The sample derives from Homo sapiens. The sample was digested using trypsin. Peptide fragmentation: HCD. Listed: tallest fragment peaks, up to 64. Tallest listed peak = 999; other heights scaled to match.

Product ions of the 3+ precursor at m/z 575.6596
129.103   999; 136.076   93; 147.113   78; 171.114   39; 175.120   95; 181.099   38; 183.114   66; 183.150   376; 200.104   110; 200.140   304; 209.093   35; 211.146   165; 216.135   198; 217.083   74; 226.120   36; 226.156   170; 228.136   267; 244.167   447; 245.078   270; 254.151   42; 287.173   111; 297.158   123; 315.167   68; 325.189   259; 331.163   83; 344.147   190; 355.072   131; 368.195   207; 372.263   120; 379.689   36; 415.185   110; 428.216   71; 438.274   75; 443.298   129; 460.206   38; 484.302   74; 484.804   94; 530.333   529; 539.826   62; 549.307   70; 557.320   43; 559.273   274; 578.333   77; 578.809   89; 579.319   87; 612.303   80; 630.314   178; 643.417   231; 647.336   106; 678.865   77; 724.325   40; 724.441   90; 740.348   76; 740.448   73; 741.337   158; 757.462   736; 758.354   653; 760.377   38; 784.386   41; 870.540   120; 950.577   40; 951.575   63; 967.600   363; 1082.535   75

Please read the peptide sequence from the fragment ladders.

The 3+ precursor at m/z 575.6596 corresponds to a neutral mass of 1723.957 Da.

y series read C-terminus first; origin at water plus a proton (19.018):
y1 147.113: +128.095 = K
y2 244.167: +97.054 = P
y3 372.263: +128.096 = K
y4 443.298: +71.035 = A
y5 530.333: +87.035 = S
y6 643.417: +113.084 = L/I
y7 757.462: +114.045 = N
y8 870.540: +113.078 = L/I
y9 967.600: +97.060 = P
The last y ion falls 757.36 short of MH+, which corresponds to residues not identified by this step

b fragments, read from the N-terminus, starting with one proton (1.007):
b2 216.135: +215.128 = possibly K + S
b3 331.163: +115.028 = D
b4 460.206: +129.043 = E
b5 559.273: +99.067 = V
b6 630.314: +71.041 = A

b 630.314 plus y 967.600 differs from the neutral mass plus two protons by 128.06 = Q

Together the steps give (215.128 Da)DEVAQPLNLSAKPK, with each open stretch written as its mass. Each L may be isoleucine.

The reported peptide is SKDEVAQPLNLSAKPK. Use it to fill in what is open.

SK weighs 215.127, for the gap of 215.128.
Its calculated mass is 1723.947 Da, and the precursor gives 1723.957.

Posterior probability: 99%
Annotation: 147.11 (y1 +K) | 244.17 (y2 +P) | 372.26 (y3 +K) | 443.30 (y4 +A) | 530.33 (y5 +S) | 643.42 (y6 +L) | 757.46 (y7 +N) | 870.54 (y8 +L) | 967.60 (y9 +P) | 484.30 (y9 2+) | 216.14 (b2 +SK) | 331.16 (b3 +D) | 460.21 (b4 +E) | 559.27 (b5 +V) | 630.31 (b6 +A) | 379.69 (b7 2+ +Q) | 428.22 (b8 2+ +P) | 129.10 (y1-H2O) | 226.16 (y2-H2O) | 950.58 (y9-NH3) | 539.83 (y10-NH3 2+) | 612.30 (b6-H2O) | 741.34 (b7-NH3) | 171.11 (int(VA)) | 183.15 (int(PL-CO)) | 200.10 (int(AQ)) | 200.14 (int(AK)) | 211.15 (int(PL)) | 217.08 (int(DE-CO)) | 226.12 (int(QP)) | 228.14 (int(LN)) | 245.08 (int(DE)) | 287.17 (int(SAK)) | 297.16 (int(AQP)) | 315.17 (int(NLS)) | 325.19 (int(PLN)) | 344.15 (int(DEV)) | 415.19 (int(DEVA)) | 438.27 (int(PLNL))